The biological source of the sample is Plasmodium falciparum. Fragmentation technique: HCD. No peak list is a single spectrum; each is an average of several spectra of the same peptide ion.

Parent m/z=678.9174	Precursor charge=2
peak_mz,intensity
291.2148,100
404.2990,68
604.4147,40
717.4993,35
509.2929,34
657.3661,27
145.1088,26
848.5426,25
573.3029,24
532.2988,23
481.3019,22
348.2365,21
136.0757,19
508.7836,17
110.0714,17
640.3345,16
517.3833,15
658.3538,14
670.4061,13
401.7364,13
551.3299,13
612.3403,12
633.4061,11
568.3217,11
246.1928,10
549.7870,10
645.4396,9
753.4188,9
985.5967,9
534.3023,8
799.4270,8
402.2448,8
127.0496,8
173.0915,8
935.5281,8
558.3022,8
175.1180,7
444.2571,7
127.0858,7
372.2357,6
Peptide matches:
- (itraq4)-INHMLSLIK(itraq4) [0.99]
Mods: an iTRAQ 4-plex tag on the N-terminus and an iTRAQ 4-plex tag on K9; Chemical formula: C56[13C]6H109N15[15N]2O14S; Stretches of unproven order: I1-N2
Peak annotations: y1+ +K(itraq4) (291.2148), y2+ +I (404.2990), y3+ +L (517.3833), y4+ +S (604.4147), y5+ +L (717.4993), y6+ +M (848.5426), y7+ +H (985.5967), b2+ +(itraq4)-IN (372.2357), b3+ +H (509.2929), b4+ +M (640.3345), b5+ +L (753.4188), b7-H2O+ (935.5281), a3+ (481.3019), a4+ (612.3403), prec-NH3++ (670.4061), imm H (110.0714), cleaved tag (145.1088)